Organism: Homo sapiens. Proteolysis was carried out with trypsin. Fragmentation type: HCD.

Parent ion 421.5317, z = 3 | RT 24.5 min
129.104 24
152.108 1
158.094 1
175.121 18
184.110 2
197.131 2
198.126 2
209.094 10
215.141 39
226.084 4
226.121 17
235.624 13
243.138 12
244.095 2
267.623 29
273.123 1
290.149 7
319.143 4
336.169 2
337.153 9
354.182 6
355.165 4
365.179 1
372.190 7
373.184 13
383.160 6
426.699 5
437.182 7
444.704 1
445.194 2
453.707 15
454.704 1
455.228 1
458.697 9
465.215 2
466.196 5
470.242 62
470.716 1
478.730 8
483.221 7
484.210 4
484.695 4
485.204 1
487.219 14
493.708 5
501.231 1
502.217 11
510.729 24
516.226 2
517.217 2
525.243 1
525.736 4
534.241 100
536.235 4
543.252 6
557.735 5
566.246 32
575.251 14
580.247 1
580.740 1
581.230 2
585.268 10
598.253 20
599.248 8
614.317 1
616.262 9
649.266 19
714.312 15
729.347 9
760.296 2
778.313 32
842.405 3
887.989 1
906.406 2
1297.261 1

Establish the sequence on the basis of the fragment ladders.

The neutral mass calculated from the precursor m/z 421.5317 and charge 3+ is 1261.573 Da.

With water plus a proton (19.018) as the starting point, the y ladder from the C-terminus reads:
y1 175.121: +156.103 = R
y2 290.149: +115.028 = D
y3 437.182: +147.033 = M(+15.99)
y4 534.241: +97.059 = P
y5 649.266: +115.025 = D
y6 778.313: +129.047 = E
y7 906.406: +128.093 = K
Remainder from the last y ion to MH+: 356.17 = a gap, not read here

b ions, from the N-terminus, starting at a proton (1.007):
b2 243.138: +242.131 = a gap that fits E + L/I, or K + N (order open)
b? 614.317: +371.179 = a gap, not read here
b? 729.347: +115.030 = D

Between the cleavages of b 243.138 and y 906.406, by the precursor mass: 114.04 = N

These steps get as far as <gap 242.131>NKEDPM[Oxidation]DR, leaving the gaps open.

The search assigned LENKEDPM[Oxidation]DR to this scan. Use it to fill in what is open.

Gap 242.131 -> LE (242.127)
Its calculated mass is 1261.561 Da, and the precursor gives 1261.573.

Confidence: high
Identified fragments:
175.121 → y1
290.149 → y2
437.182 → y3
534.241 → y4
267.623 → y4++
649.266 → y5
778.313 → y6
906.406 → y7
453.707 → y7++
510.729 → y8++
575.251 → y9++
243.138 → b2
614.317 → b5
729.347 → b6
365.179 → b6++
487.219 → b8++
158.094 → y1-NH3
273.123 → y2-NH3
373.184 → y3-CH4SO
470.242 → y4-CH4SO
516.226 → y4-H2O
517.217 → y4-NH3
235.624 → y4-CH4SO++
585.268 → y5-CH4SO
714.312 → y6-CH4SO
760.296 → y6-H2O
842.405 → y7-CH4SO
444.704 → y7-H2O++
445.194 → y7-NH3++
478.730 → y8-CH4SO++
502.217 → y8-NH3++
543.252 → y9-CH4SO++
566.246 → y9-H2O++
215.141 → a2
226.084 → int(EN-H2O)
244.095 → int(EN)
354.182 → int(ENK-H2O)
372.190 → int(ENK)